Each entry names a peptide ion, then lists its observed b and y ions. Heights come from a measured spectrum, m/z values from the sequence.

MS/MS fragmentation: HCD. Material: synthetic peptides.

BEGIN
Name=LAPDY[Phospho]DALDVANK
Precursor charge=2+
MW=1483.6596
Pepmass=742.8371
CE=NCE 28
  Ion m/z    I(rel)     label
-----------------------------
  147.113        10        y1
  185.128        20        b2
  261.156        30        y2
  332.193        30        y3
  431.261        30        y4
  546.288        10        y5
  650.776       999    y11^2+
  659.372        10        y6
  686.295        60    y12^2+
  755.265        10        b6
  845.436        10        y8
 1088.466        10        y9
 1203.493        30       y10
 1300.546        60       y11
END

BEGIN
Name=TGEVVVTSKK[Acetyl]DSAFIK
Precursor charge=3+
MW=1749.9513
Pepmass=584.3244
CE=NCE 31
  Ion m/z    I(rel)     label
-----------------------------
  147.113       400        y1
  159.076       869        b2
  260.197       260        y2
  288.119       969        b3
  387.187       270        b4
  407.265        60        y3
  486.256       120        b5
  489.785        60     y8^2+
  533.301       380     y9^2+
  565.334       180        y5
  583.824       689    y10^2+
  585.324       250        b6
  633.359       829    y11^2+
  680.361       180        y6
  682.893       999    y12^2+
  732.427       529    y13^2+
  796.948       220    y14^2+
  825.459       360    y15^2+
  850.467       300        y7
  978.562        60        y8
 1065.594       260        y9
 1166.642       430       y10
 1265.710       160       y11
END

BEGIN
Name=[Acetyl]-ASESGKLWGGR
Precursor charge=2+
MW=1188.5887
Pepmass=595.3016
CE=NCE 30
  Ion m/z    I(rel)     label
-----------------------------
  175.119       110        y1
  201.087       240        b2
  232.140        50        y2
  289.162       500        y3
  330.130       300        b3
  358.714        80     y6^2+
  387.224       140     y7^2+
  417.162       170        b4
  430.741       609     y8^2+
  475.241       739        y4
  495.262       290     y9^2+
  538.778       999    y10^2+
  588.325       819        y5
  715.362       200        b7
  716.420       190        y6
  773.442       559        y7
  860.474       809        y8
  901.441        70        b8
  989.516       170        y9
 1076.548       120       y10
END

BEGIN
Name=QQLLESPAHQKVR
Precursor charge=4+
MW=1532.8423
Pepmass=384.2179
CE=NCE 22
  Ion m/z    I(rel)     label
-----------------------------
  175.119        40        y1
  257.124        90        b2
  279.168       310     y7^3+
  308.179       100     y8^3+
  334.204       150     y5^2+
  369.722       150     y6^2+
  370.208       260        b3
  388.888        20    y10^3+
  402.282        20        y3
  418.248       999     y7^2+
  426.582        10    y11^3+
  461.764       679     y8^2+
  483.293       160        b4
  526.286       250     y9^2+
  530.341        50        y4
  582.828        30    y10^2+
  612.335       150        b5
  667.400        50        y5
  738.437        20        y6
END

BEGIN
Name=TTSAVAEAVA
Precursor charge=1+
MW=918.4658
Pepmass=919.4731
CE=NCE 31
  Ion m/z    I(rel)     label
-----------------------------
  189.123       103        y2
  203.103       206        b2
  290.135        88        b3
  361.172       999        b4
  460.240       749        y5
  531.277       426        b6
  660.320       632        b7
  731.357       588        b8
END